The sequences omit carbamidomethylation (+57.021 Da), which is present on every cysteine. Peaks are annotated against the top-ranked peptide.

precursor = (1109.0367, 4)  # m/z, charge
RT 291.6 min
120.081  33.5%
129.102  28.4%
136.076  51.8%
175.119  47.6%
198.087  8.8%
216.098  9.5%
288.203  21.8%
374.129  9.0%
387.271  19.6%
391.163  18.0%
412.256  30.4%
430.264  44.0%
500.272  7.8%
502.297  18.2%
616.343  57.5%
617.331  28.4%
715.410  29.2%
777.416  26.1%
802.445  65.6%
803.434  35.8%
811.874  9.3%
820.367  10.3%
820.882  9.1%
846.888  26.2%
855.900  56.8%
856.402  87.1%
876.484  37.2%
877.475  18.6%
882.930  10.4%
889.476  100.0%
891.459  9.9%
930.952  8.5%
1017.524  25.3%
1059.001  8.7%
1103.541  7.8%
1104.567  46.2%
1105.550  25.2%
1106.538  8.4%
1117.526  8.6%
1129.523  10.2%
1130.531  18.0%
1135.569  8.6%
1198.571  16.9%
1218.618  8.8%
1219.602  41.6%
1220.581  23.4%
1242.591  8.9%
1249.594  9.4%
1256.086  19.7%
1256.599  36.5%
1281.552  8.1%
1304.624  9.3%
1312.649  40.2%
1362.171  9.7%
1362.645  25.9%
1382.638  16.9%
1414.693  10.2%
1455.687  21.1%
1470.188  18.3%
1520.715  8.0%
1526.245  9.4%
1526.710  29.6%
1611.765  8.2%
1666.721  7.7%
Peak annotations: y1 +R 175.119, y2 +I 288.203, y3 +V 387.271, y4 +D 502.297, y5 +N 616.343, y6 +V 715.410, y7 +S 802.445, y8 +S 889.476, y9 +Q 1017.524, y10 +S 1104.567, y11 +D 1219.602, y12 +Y 1382.638, y16 2+ 930.952, y20 2+ 1198.571, y21 2+ +D 1256.086, y22 2+ +L 1312.649, y23 2+ +V 1362.171, b4 430.264, b7 +PSY 777.416, b8 +V 876.484, b12 1249.594, b16 2+ 855.900, b27 2+ 1526.245, y9-H2O 2+ 500.272, y18-NH3 2+ 1059.001, b4-H2O 412.256, b15-NH3 2+ 811.874, b16-H2O 2+ 846.888, internal-SQ-H2O 198.087, internal-SQ 216.098, internal-GSND 374.129, internal-FEN 391.163, Imm-F 120.081, Imm-Y 136.076, b16 2+ M+1 856.402
ID: KSLTPSYVGSNDFENAVLDYVICHLDLYDSQSSVNDVIR [almost certain, 99%]
Modifications: only the fixed ones
Elemental formula: C194H298N50O67S
Monoisotopic mass: 4432.1169 Da
Explained intensity: 70%
Measured neutral mass: 4432.118 Da

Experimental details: Sample: Homo sapiens. Sample conditions: material: ejaculated spermatozoa. The protease used was trypsin. The fragmentation method was HCD.